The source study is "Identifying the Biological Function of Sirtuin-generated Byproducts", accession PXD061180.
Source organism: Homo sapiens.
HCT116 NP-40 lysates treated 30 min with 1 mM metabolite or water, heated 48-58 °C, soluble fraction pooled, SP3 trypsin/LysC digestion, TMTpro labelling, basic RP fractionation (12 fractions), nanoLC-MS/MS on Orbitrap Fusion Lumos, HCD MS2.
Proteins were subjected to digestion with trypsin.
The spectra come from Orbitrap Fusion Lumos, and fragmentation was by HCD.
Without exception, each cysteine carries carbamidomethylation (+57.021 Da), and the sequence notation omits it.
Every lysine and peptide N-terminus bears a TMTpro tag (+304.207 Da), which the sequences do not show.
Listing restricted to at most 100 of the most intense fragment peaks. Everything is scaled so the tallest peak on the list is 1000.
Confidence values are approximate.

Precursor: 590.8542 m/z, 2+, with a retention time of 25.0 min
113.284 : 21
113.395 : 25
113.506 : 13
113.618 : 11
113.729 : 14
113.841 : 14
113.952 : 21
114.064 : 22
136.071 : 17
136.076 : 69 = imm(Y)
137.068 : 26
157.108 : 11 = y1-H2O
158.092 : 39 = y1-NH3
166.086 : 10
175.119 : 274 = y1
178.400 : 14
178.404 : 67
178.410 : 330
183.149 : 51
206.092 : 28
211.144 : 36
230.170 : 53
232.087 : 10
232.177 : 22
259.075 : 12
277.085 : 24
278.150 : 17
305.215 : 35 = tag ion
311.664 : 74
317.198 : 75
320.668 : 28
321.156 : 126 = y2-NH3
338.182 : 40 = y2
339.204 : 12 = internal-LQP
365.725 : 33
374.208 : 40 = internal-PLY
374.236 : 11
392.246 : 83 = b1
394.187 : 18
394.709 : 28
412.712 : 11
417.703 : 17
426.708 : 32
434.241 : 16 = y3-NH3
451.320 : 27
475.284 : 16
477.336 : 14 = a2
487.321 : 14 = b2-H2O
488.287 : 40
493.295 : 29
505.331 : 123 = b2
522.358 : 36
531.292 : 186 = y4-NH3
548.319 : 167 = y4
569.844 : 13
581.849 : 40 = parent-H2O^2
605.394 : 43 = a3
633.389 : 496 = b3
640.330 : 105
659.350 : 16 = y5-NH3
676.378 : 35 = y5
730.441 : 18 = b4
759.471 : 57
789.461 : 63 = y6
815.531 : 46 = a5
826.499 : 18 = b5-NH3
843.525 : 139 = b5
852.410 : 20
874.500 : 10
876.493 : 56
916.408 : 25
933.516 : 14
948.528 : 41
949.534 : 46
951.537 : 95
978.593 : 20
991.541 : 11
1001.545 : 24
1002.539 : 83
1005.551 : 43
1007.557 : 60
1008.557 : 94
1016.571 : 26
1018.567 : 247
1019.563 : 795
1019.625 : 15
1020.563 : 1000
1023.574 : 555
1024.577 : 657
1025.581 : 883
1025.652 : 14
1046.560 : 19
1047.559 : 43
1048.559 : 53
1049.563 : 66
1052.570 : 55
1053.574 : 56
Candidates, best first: {"SLQPLYR": 0.99}
PTMs: only the fixed ones
Elemental formula: C48[13C]7H90N12[15N]2O14
Calculated monoisotopic mass: 1179.6936 Da
Precursor error: +0.2 ppm
Matched intensity: 25%
Backbone bonds with an ion: 6 of 6
Organism: Homo sapiens
Order taken from the database: none